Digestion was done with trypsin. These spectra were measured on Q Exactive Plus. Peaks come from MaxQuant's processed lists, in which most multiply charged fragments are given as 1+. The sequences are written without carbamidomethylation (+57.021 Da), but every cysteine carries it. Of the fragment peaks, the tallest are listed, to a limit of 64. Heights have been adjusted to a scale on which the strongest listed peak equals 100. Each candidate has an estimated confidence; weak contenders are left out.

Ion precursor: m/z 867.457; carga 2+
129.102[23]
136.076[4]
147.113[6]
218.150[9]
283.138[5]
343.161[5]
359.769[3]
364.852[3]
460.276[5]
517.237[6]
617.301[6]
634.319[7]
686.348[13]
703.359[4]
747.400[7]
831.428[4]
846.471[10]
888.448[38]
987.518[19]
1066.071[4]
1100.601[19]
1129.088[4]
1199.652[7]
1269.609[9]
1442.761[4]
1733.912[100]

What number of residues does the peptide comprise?
15 residues.

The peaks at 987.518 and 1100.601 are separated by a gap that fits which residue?
The gap amounts to 113.083; the matching residue is leucine or isoleucine (L/I) at residue mass 113.084.

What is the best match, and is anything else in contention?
{"KYNEVLVGQNEELAK": "99%"}

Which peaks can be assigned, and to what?
ion	m/z
y1-H2O	129.10
imm Y	136.08
y1	147.11
y2	218.15
NEV internal	343.16
y4	460.28
b4-H2O	517.24
b5-NH3	617.30
b5	634.32
y6-NH3	686.35
y6	703.36
b6	747.40
y7	831.43
b7	846.47
y8	888.45
y9	987.52
y10	1100.60
y11	1199.65
y13	1442.76
p	1733.91

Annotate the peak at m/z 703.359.
m/z 703.359 is labelled y6, which refers to the last 6 residues (NEELAK), charge 1+.